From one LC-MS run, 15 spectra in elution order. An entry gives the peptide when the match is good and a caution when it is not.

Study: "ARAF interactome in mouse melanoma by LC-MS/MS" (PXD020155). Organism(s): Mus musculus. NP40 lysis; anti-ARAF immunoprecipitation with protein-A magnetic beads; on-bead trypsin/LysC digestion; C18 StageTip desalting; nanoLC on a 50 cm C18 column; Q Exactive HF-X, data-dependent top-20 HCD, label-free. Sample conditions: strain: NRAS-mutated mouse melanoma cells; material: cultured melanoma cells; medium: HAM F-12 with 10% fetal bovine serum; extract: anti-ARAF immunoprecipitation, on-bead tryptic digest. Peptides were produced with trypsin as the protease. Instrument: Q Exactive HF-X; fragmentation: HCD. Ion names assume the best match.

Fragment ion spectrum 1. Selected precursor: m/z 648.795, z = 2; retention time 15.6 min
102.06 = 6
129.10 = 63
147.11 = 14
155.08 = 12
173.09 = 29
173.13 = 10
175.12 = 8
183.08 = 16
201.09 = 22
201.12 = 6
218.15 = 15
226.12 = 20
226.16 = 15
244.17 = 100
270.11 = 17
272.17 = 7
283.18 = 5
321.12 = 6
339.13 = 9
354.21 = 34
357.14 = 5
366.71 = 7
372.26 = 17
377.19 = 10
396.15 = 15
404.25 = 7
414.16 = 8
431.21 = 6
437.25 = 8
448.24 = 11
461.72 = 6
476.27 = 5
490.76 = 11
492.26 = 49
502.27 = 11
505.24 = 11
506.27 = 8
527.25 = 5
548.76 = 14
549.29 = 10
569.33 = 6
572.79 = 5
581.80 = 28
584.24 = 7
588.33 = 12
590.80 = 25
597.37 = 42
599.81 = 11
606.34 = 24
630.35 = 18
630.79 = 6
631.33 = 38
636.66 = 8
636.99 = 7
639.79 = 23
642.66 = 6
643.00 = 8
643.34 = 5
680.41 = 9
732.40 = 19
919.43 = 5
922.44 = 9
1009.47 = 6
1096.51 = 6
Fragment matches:
- a1, 102.06
- y1-H2O, 129.10
- y1, 147.11
- a2, 173.09
- b2-H2O, 183.08
- b2, 201.09
- y2-H2O, 226.16
- y2, 244.17
- b3-H2O, 270.11
- int. PQK, 354.21
- b4-H2O, 357.14
- y3, 372.26
- b5-H2O, 414.16
- y8^2, 461.72
- y9^2, 505.24
- y10^2, 548.76
- y5, 597.37
- prec-H3PO4^2, 599.81
- prec-H2O^2, 639.79
- y6-H3PO4, 680.41
- y8, 922.44
- y9, 1009.47
- y10, 1096.51
Candidates: {"EASSGST(ph)PQKPK": 0.90, "EASSGS(ph)TPQKPK": 0.05}
The peaks do not settle the modification site.

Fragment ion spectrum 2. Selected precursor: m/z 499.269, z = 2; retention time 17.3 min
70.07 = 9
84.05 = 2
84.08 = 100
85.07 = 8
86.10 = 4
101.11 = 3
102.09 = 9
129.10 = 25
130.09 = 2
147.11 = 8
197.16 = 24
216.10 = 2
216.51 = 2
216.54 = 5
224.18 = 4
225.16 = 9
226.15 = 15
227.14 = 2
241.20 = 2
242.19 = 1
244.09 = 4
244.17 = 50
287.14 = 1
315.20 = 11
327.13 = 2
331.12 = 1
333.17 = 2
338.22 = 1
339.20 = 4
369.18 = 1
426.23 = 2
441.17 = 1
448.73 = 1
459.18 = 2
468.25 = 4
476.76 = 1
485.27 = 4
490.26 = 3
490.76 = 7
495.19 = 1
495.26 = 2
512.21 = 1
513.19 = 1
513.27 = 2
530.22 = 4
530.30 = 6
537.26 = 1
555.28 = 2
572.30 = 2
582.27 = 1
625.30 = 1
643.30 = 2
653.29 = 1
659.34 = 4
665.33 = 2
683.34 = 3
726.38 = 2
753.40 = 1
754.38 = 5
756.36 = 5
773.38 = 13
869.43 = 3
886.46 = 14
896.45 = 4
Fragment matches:
- imm(P), 70.07
- imm(E-H2O), 84.05
- imm(K-NH3), 84.08
- imm(L/I), 86.10
- a1, 101.11
- y1-H2O, 129.10
- y1-NH3, 130.09
- y1, 147.11
- b2-H2O, 224.18
- b2-NH3, 225.16
- y2-H2O, 226.15
- y2-NH3, 227.14
- b2, 242.19
- y2, 244.17
- int. SQA, 287.14
- y3, 315.20
- b6-H2O^2, 333.17
- b3, 339.20
- b7-NH3^2, 369.18
- y4-NH3, 426.23
- b4, 468.25
- prec-H2O^2, 490.26
- prec-NH3^2, 490.76
- y5-NH3, 513.27
- y5, 530.30
- b5-H2O, 537.26
- b5, 555.28
- y6, 659.34
- b6-H2O, 665.33
- b6, 683.34
- a7, 726.38
- b7, 754.38
- y7, 756.36
- y8, 869.43
Candidates: {"KLN(-nh3)ESQAPK": 0.60, "KLNESQ(-nh3)APK": 0.10}
The peaks do not settle the modification site.

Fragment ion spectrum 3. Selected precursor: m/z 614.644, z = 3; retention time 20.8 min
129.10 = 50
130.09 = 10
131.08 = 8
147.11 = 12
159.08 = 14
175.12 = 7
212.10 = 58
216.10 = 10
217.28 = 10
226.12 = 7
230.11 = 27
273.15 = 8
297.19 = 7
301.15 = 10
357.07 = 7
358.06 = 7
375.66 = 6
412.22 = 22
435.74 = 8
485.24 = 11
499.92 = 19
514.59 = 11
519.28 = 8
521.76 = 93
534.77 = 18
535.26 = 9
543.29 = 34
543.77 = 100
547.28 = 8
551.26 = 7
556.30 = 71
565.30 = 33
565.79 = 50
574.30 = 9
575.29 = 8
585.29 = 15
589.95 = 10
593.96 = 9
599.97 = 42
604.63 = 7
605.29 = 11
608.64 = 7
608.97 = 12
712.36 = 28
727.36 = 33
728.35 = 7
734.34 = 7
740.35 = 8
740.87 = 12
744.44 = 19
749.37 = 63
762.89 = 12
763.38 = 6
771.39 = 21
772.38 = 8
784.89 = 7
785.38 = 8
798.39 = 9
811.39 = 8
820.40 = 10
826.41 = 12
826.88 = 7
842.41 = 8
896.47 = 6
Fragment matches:
- y1-H2O, 129.10
- y1-NH3, 130.09
- a2, 131.08
- y1, 147.11
- b2, 159.08
- b3-H2O, 212.10
- int. APG, 226.12
- b3, 230.11
- a4, 273.15
- int. PAK, 297.19
- b4, 301.15
- b8^2, 375.66
- prec-H2O^3, 608.64
- prec-NH3^3, 608.97
- b16-H2O^2, 740.35
- y15-NH3^2, 762.89
- y15^2, 771.39
- y16-NH3^2, 798.39
- y17^2, 842.41
Candidates: {"ASAAPAKDPPARTAPGPTK and a calcium ion in place of two protons (+37.947 Da), position not fixed by the fragments": 0.40}

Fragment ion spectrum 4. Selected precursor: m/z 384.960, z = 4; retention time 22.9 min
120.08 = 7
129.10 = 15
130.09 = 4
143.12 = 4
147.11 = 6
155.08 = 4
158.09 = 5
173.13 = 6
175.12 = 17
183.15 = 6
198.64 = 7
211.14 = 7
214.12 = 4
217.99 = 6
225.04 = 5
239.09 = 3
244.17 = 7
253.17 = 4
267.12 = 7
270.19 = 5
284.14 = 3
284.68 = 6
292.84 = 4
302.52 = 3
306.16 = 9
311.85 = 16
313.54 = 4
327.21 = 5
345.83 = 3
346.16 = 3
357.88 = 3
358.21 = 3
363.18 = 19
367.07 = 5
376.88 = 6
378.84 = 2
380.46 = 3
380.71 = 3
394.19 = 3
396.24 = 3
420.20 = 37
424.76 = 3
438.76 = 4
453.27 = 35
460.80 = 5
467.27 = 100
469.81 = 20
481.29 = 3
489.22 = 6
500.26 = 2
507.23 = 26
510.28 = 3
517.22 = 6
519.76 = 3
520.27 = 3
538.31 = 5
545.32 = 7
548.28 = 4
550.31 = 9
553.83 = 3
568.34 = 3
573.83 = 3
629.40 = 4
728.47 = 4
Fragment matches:
- int. GP, 155.08
- y1-NH3, 158.09
- y1, 175.12
- b2-NH3, 253.17
- b2, 270.19
- b9^3, 292.84
- y2, 306.16
- b10^3, 311.85
- b3, 327.21
- y3-NH3, 346.16
- y3, 363.18
- prec-H2O^4, 380.46
- prec-NH3^4, 380.71
- int. GGPR(me2), 396.24
- y4, 420.20
- b9^2, 438.76
- b10^2, 467.27
- b5, 481.29
- y5-H2O, 489.22
- y10^2, 500.26
- y5, 507.23
- y11-H2O^2, 519.76
- y11-H2O^2 M+1, 520.27
- b6, 538.31
- y12-H2O^2, 548.28
- b12-H2O^2, 550.31
Candidates: {"LRGPGGPR(me2)GGPSGGMR": 0.80}

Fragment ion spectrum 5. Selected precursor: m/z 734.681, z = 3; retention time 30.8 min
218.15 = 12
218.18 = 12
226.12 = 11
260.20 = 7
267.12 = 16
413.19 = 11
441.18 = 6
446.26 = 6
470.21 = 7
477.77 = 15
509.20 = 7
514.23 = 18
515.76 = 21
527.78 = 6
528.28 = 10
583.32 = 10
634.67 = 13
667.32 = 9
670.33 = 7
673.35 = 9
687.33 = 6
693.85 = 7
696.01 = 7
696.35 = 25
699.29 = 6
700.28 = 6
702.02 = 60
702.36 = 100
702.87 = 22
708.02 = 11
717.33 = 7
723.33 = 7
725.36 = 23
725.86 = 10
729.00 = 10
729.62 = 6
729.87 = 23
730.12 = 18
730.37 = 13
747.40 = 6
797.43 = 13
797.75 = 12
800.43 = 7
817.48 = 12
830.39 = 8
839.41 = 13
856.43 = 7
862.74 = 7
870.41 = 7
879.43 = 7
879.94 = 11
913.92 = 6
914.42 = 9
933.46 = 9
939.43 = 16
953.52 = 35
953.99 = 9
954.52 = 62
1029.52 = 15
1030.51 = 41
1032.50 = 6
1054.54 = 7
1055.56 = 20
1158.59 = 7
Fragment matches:
- y2, 260.20
- b9-H3PO4^2, 470.21
- y8^2, 477.77
- y10^2, 583.32
- y17^3, 667.32
- prec-H3PO4^3, 702.02
- prec-H3PO4^3 M+1, 702.36
- prec-NH3^3, 729.00
- y7-NH3, 800.43
- y7, 817.48
- b8, 870.41
- y15-H2O^2, 879.43
- y15-NH3^2, 879.94
- b9-H3PO4, 939.43
- y8, 954.52
Candidates: {"SDSHSRSLS(ph)PNHNTLQTLK": 0.55, "S(ph)DSHSRSLSPNHNTLQTLK": 0.05}
The peaks do not settle the modification site.

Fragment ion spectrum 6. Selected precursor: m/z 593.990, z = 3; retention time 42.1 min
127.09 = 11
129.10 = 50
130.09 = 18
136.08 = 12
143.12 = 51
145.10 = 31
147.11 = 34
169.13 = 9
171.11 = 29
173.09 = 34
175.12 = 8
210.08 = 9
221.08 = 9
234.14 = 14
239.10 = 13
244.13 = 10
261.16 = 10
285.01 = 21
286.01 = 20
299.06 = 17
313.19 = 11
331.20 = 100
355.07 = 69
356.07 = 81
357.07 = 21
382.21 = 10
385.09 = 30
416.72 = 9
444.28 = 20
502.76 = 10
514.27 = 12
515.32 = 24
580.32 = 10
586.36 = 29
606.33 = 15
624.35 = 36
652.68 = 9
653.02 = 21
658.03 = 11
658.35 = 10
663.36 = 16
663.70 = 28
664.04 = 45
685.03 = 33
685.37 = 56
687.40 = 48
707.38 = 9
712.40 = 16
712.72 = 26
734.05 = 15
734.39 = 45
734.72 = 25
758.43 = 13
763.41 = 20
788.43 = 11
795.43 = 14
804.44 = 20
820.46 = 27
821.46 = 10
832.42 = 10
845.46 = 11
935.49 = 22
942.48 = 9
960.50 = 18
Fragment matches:
- y1-H2O, 129.10
- y1-NH3, 130.09
- a2, 145.10
- y1, 147.11
- b2, 173.09
- y2, 234.14
- int. ATA, 244.13
- y3-H2O, 313.19
- y3, 331.20
- y4, 444.28
- b10-H2O^2, 502.76
- y5, 515.32
- y6, 586.36
- b6-H2O, 606.33
- b6, 624.35
- y7, 687.40
- y8, 758.43
- y16-H2O^2, 795.43
- y16^2, 804.44
- b8, 820.46
- b9, 935.49
- y10-H2O, 942.48
- y10, 960.50
Candidates: {"ATPRPTPVN(deam)SATAALPSK": 0.99}

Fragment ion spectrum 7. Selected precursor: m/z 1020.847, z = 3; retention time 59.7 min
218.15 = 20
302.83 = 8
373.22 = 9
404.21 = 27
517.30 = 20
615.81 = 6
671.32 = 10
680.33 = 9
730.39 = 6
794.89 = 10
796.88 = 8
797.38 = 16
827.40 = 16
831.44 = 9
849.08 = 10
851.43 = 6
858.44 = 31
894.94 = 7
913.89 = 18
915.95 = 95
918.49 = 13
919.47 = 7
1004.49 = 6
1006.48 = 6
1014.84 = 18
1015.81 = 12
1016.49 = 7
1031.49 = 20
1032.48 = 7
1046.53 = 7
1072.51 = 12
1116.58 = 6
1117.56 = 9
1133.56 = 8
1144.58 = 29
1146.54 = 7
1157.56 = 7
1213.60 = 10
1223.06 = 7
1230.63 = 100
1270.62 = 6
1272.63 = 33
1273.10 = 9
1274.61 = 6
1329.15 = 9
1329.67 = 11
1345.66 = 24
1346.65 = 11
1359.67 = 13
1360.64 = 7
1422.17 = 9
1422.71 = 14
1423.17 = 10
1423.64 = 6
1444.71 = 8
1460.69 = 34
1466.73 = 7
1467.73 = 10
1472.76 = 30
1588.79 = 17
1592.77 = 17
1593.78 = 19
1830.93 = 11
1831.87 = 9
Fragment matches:
- int. FRVN, 517.30
- y5, 680.33
- y6, 827.40
- b11, 1144.58
- y20-H2O^2, 1157.56
- y22^2, 1230.63
- b12, 1272.63
Candidates: {"EQVQIGAHSPPQFRVNGAISNFEEFQK as its M+3 isotope": 0.50}

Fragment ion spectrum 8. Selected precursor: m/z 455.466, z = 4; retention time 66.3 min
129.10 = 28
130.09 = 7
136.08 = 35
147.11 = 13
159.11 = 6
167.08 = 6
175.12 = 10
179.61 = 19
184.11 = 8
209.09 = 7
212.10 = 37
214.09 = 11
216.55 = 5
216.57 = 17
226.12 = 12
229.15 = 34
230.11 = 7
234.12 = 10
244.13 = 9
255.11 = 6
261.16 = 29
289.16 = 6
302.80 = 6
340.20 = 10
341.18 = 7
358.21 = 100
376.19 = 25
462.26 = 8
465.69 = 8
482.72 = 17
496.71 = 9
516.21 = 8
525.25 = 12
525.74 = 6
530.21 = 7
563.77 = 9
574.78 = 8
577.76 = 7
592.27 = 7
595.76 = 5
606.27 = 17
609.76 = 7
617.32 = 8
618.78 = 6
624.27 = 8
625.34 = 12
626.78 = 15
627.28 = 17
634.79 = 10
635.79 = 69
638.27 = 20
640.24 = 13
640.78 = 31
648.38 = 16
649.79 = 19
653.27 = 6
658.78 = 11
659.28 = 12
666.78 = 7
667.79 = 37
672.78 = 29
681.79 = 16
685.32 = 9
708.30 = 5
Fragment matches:
- y1-H2O, 129.10
- y1-NH3, 130.09
- y1, 147.11
- y3^2, 179.61
- y2-NH3, 244.13
- y2, 261.16
- y3-H2O, 340.20
- y3-NH3, 341.18
- y3, 358.21
- y10^2, 525.25
- y11^2, 574.78
- b5-H2O, 653.27
Candidates: {"FM(ox)QTFVLAPEGSVPNK plus a calcium ion in place of two protons (+37.947 Da), site not determined": 0.40}

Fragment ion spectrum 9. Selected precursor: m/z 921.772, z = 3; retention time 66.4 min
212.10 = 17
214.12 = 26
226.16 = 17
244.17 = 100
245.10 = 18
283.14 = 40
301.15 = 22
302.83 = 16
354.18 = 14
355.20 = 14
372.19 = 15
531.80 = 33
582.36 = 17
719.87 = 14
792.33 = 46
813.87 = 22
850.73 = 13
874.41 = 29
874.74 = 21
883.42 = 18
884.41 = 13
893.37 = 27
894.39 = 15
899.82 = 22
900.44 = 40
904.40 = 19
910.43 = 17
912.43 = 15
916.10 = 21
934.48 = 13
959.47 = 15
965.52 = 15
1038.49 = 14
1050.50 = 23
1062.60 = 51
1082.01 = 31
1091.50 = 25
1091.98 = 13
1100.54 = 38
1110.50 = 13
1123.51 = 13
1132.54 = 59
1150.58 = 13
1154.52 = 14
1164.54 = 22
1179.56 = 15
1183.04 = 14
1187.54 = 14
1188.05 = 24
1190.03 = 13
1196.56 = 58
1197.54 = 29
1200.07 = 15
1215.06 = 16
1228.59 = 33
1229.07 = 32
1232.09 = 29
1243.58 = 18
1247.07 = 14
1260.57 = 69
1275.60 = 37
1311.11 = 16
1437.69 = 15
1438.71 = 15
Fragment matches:
- b3, 214.12
- y2-H2O, 226.16
- y2, 244.17
- int. PM(ox), 245.10
- b4-H2O, 283.14
- b4, 301.15
- b5-H2O, 354.18
- y3-NH3, 355.20
- b5, 372.19
- y10^2, 531.80
- y5, 582.36
- y25^3, 874.41
- prec-CH4SO^3, 900.44
- prec-NH3^3, 916.10
- y17^2, 959.47
- y19^2, 1038.49
- y10, 1062.60
- y20^2, 1082.01
- y21-CH4SO^2, 1100.54
- y21^2, 1132.54
- y22-NH3^2, 1188.05
- y22^2, 1196.56
- y23^2, 1232.09
- y24^2, 1275.60
- y25^2, 1311.11
Candidates: {"AAASAQTSSAVETLPM(ox)MPPQSAPIQPK and a calcium ion in place of two protons (+37.947 Da), position not fixed by the fragments": 0.20, "AAASAQTSSAVETLPMM(ox)PPQSAPIQPK and a calcium ion in place of two protons (+37.947 Da), position not fixed by the fragments": 0.15}
The peaks do not settle the modification site.

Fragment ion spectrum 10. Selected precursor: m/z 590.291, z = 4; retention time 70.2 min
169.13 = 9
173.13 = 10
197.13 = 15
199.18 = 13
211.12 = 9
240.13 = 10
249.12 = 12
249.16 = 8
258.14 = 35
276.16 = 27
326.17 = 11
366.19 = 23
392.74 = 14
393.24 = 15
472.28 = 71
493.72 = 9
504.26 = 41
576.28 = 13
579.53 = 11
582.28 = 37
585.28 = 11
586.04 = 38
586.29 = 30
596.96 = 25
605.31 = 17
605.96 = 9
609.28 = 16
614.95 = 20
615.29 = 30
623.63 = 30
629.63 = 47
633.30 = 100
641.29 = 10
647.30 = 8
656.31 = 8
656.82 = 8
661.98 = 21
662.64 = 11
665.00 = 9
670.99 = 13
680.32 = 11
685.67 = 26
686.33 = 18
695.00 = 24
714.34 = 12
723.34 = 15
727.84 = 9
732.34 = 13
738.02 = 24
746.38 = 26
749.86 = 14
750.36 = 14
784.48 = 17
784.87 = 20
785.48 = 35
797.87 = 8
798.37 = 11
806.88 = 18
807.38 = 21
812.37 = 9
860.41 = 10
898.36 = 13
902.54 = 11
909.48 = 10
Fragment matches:
- int. PV-CO, 169.13
- int. PV, 197.13
- b2-NH3, 211.12
- y2-H2O, 258.14
- y2, 276.16
- int. PVE, 326.17
- y4, 472.28
- b4, 504.26
- prec-NH3^4, 586.04
- prec-NH3^4 M+1, 586.29
- a5, 605.31
- b5-H2O, 615.29
- b16^3, 629.63
- b5, 633.30
- b17^3, 661.98
- b18^3, 695.00
- y12^2, 714.34
- b19^3, 738.02
- b6, 746.38
- y13^2, 749.86
- y13^2 M+1, 750.36
- y14-H2O^2, 797.87
- y14-NH3^2, 798.37
- y14^2, 806.88
- y14^2 M+1, 807.38
Candidates: {"ARFEELNADLFRGTLDPVEK, carrying a calcium ion in place of two protons (+37.947 Da) at an undetermined site": 0.90}

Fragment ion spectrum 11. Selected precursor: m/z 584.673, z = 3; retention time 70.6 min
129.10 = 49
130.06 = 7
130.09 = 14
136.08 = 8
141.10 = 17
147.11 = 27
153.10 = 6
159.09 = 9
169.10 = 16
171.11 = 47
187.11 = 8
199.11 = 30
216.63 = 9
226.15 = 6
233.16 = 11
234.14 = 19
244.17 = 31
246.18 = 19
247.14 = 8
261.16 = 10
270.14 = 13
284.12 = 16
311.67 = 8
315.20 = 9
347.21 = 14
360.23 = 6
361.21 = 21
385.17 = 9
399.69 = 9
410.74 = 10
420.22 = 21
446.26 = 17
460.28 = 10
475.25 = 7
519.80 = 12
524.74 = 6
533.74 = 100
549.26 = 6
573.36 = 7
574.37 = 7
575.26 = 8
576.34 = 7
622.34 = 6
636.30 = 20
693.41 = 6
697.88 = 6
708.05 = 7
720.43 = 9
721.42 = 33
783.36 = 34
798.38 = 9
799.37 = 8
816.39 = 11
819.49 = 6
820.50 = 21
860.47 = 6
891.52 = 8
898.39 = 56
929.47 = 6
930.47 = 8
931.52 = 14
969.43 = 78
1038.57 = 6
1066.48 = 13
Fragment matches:
- y1-H2O, 129.10
- y1-NH3, 130.09
- y1, 147.11
- y2-H2O, 226.15
- y2, 244.17
- b5^2, 311.67
- b6^2, 361.21
- b7^2, 410.74
- b8^2, 446.26
- b9^2, 519.80
- b10^2, 576.34
- b5, 622.34
- a6, 693.41
- b12^2, 697.88
- b6, 721.42
- y7, 860.47
- b8, 891.52
- y8, 931.52
- b9, 1038.57
Candidates: {"HTRLNVVAFLNELPK as its M+1 isotope": 0.99}

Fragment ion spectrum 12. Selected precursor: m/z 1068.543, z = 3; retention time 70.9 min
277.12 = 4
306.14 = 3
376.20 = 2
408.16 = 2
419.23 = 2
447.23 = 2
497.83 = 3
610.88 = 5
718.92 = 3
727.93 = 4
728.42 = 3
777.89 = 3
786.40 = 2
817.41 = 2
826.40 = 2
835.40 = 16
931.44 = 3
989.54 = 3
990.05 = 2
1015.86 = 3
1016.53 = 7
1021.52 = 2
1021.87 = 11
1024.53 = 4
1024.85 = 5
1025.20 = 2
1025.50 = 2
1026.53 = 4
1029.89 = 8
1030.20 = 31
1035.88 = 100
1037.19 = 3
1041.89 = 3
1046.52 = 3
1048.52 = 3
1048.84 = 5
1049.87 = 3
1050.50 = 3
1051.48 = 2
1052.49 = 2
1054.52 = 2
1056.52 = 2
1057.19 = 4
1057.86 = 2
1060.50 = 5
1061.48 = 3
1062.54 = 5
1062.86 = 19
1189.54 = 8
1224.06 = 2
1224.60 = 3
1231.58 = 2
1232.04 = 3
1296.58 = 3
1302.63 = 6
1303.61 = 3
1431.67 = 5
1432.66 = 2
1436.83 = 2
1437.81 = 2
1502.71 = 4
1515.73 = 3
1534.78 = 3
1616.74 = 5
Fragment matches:
- y8^2, 497.83
- y10^2, 610.88
- y12-H3PO4^2, 718.92
- b15^2, 777.89
- b16-H2O^2, 826.40
- b16^2, 835.40
- prec-H3PO4^3, 1035.88
- b20-H3PO4^2, 1056.52
- prec-H2O^3, 1062.54
- prec-NH3^3, 1062.86
- b22-NH3^2, 1231.58
- y12-H3PO4, 1436.83
Candidates: {"GYAVGAQPRPSANREDFS(ph)PERLLPLNIR": 0.50}

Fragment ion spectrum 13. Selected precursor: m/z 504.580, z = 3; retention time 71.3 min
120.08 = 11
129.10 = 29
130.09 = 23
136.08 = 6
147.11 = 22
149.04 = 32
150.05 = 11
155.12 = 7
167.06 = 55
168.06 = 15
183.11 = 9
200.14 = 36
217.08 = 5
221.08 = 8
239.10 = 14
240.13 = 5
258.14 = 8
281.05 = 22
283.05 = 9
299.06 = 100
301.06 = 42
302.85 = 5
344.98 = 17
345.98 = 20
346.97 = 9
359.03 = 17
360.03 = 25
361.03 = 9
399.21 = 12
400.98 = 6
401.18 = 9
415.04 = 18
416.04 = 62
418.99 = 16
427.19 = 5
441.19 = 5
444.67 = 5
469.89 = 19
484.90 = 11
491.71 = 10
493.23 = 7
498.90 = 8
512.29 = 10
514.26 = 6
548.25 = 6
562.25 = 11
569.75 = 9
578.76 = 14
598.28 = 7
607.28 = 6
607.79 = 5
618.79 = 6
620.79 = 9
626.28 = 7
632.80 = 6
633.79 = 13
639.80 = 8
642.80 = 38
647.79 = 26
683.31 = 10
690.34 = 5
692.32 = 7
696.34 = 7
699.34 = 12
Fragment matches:
- y1-H2O, 129.10
- y1-NH3, 130.09
- y1, 147.11
- a2, 200.14
- y2-H2O, 258.14
- prec-NH3^3, 498.90
- b5, 514.26
- y10-H2O^2, 598.28
- y10^2, 607.28
- y11-H2O^2, 633.79
- y11^2, 642.80
- y12-H2O^2, 690.34
- y12^2, 699.34
Candidates: {"NLANTVTEEILEK + a calcium ion in place of two protons (+37.947 Da) (site open)": 0.40}

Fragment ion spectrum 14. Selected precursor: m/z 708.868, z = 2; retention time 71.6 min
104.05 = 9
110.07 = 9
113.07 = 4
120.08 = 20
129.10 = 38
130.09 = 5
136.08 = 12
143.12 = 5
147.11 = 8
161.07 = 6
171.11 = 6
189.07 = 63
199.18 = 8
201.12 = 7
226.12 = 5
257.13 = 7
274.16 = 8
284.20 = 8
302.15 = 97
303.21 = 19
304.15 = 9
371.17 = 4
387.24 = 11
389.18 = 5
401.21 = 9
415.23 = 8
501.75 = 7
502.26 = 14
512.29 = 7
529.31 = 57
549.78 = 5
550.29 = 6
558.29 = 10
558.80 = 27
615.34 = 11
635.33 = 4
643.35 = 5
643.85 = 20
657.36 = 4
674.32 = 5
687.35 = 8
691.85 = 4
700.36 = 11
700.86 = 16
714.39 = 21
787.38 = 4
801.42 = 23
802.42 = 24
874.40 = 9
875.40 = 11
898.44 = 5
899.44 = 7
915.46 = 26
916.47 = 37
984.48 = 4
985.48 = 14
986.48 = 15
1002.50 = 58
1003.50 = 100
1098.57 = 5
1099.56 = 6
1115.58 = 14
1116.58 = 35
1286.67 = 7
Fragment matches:
- imm(M), 104.05
- y1-H2O, 129.10
- y1-NH3, 130.09
- int. GL-CO, 143.12
- y1, 147.11
- a2, 161.07
- int. GL, 171.11
- b2, 189.07
- int. LS, 201.12
- int. QP, 226.12
- a3, 274.16
- int. GLL, 284.20
- b3, 302.15
- y2, 303.21
- a4, 387.24
- y7^2, 401.21
- b4, 415.23
- y9^2, 501.75
- y4-NH3, 512.29
- y4, 529.31
- y10-NH3^2, 549.78
- y10-NH3^2 M+1, 550.29
- y10^2, 558.29
- y12^2, 643.35
- prec-NH3^2, 700.36
- prec-NH3^2 M+1, 700.86
- y6, 714.39
- y7, 801.42
- y8-NH3, 898.44
- y8, 915.46
- y9-H2O, 984.48
- b10, 985.48
- b10 M+1, 986.48
- y9, 1002.50
- y10, 1115.58
Candidates: {"MGLLSNSGQPERK": 0.99}

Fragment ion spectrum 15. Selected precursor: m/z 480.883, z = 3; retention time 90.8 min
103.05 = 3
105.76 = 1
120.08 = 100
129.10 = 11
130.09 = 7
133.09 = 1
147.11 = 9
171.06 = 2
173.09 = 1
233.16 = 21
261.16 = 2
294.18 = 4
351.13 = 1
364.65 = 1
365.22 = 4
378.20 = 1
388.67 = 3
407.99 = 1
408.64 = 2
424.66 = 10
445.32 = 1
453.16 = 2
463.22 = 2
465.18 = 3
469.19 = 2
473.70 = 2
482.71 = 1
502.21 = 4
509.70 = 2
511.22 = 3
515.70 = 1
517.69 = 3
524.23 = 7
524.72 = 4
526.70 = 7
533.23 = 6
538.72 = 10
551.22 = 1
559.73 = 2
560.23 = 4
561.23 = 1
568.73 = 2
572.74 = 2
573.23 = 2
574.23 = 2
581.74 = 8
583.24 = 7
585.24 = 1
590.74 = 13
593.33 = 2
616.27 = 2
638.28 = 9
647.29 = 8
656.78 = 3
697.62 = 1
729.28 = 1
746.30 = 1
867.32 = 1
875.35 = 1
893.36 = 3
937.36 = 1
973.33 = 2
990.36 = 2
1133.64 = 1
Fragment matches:
- imm(F), 120.08
- y1-H2O, 129.10
- y1-NH3, 130.09
- y1, 147.11
- int. TA, 173.09
- a2, 233.16
- b2, 261.16
- y2, 294.18
- y6-H2O^2, 364.65
- y3, 365.22
- y4-NH3, 463.22
- y8-H2O^2, 473.70
- y8^2, 482.71
- y9-H2O^2, 524.23
- y9-NH3^2, 524.72
- y9^2, 533.23
- y10-H2O^2, 581.74
- y10^2, 590.74
- y5, 593.33
- y11-H2O^2, 638.28
- y11^2, 647.29
- y6-NH3, 729.28
- y6, 746.30
Candidates: {"FLDTAFDLDAFK with a calcium ion in place of two protons (+37.947 Da); the site is not settled": 0.90}